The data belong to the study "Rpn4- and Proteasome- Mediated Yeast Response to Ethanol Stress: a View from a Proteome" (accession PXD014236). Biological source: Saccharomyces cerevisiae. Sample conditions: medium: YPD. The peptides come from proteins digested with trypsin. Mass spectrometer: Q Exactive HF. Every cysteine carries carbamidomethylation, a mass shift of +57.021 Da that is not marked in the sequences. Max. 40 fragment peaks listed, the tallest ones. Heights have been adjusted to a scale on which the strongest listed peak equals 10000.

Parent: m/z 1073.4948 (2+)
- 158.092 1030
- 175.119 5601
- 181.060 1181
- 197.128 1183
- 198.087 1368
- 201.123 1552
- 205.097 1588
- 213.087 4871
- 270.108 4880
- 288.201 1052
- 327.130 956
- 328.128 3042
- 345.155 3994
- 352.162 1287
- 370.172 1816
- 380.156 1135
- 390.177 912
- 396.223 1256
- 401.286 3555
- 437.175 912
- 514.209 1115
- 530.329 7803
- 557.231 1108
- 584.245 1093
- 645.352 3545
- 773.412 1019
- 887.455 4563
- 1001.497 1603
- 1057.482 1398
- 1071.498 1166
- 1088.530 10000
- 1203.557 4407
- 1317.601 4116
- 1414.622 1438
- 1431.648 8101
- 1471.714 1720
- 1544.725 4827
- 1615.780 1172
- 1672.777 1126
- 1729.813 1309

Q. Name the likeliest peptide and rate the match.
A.
#1 FGPDGGALNNDSNNQDELLR: near certain

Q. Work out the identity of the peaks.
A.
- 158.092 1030 y1-NH3
- 175.119 5601 y1
- 181.060 1181 ?
- 197.128 1183 ?
- 198.087 1368 ?
- 201.123 1552 ?
- 205.097 1588 b2
- 213.087 4871 internal PD
- 270.108 4880 internal GPD
- 288.201 1052 y2
- 327.130 956 internal GPDG
- 328.128 3042 ?
- 345.155 3994 ?
- 352.162 1287 ?
- 370.172 1816 ?
- 380.156 1135 ?
- 390.177 912 ?
- 396.223 1256 ?
- 401.286 3555 y3
- 437.175 912 ?
- 514.209 1115 ?
- 530.329 7803 y4
- 557.231 1108 ?
- 584.245 1093 b7-H2O
- 645.352 3545 y5
- 773.412 1019 y6
- 887.455 4563 y7
- 1001.497 1603 y8
- 1057.482 1398 ?
- 1071.498 1166 y9-NH3
- 1088.530 10000 y9
- 1203.557 4407 y10
- 1317.601 4116 y11
- 1414.622 1438 y12-NH3
- 1431.648 8101 y12
- 1471.714 1720 ?
- 1544.725 4827 y13
- 1615.780 1172 y14
- 1672.777 1126 y15
- 1729.813 1309 y16